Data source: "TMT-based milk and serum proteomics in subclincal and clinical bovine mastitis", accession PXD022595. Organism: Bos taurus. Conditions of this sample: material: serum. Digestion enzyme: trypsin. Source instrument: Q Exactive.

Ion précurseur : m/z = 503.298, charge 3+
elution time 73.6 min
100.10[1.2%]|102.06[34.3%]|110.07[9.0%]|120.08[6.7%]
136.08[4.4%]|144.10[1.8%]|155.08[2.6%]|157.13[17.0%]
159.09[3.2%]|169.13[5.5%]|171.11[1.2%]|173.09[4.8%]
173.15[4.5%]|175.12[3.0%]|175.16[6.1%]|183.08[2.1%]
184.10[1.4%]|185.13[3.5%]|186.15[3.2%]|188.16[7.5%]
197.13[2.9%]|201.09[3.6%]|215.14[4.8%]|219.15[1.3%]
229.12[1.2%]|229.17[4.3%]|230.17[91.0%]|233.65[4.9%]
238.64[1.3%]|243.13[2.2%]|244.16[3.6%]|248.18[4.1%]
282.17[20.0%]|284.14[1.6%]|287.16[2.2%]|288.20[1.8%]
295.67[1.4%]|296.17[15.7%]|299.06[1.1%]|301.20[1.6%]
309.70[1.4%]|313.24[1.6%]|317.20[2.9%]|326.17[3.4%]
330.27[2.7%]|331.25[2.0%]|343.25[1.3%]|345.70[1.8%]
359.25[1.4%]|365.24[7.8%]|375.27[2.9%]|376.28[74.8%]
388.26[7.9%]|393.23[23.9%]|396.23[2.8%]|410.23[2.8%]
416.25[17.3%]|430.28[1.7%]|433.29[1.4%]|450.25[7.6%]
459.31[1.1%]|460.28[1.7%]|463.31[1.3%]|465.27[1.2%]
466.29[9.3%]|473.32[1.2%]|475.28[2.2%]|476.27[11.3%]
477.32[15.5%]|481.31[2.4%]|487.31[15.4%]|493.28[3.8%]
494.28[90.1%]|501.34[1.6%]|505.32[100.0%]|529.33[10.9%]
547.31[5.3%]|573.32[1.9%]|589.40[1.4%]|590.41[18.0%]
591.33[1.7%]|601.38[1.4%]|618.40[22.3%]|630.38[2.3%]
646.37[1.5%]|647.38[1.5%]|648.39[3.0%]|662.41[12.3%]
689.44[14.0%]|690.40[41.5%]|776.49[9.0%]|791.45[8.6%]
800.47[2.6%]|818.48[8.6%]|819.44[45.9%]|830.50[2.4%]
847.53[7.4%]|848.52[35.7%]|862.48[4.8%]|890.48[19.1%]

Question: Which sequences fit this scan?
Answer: (tmt)-YTPVEAIEK(tmt) (confidence 99%)

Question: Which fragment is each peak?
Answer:
* 102.06 = imm E
* 136.08 = imm Y
* 157.13 = internal AI-CO
* 169.13 = internal PV-CO
* 173.09 = internal EA-CO
* 183.08 = internal EA-H2O
* 185.13 = internal AI
* 197.13 = internal PV
* 201.09 = internal EA
* 215.14 = internal IE-CO
* 229.12 = internal VE
* 230.17 = tag ion
* 243.13 = internal IE
* 244.16 = y2-H2O 2+
* 309.70 = y3 2+
* 326.17 = internal PVE
* 359.25 = y1-NH3
* 365.24 = a1
* 376.28 = y1
* 393.23 = b1
* 466.29 = a2
* 476.27 = b2-H2O
* 487.31 = y2-H2O
* 494.28 = b2
* 505.32 = y2
* 573.32 = b3-H2O
* 591.33 = b3
* 618.40 = y3
* 662.41 = a4
* 689.44 = y4
* 690.40 = b4
* 791.45 = a5
* 800.47 = y5-H2O
* 818.48 = y5
* 819.44 = b5
* 862.48 = a6
* 890.48 = b6

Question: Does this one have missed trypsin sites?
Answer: No missed sites.

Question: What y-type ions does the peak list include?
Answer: y1, y2, y3, y4 and y5.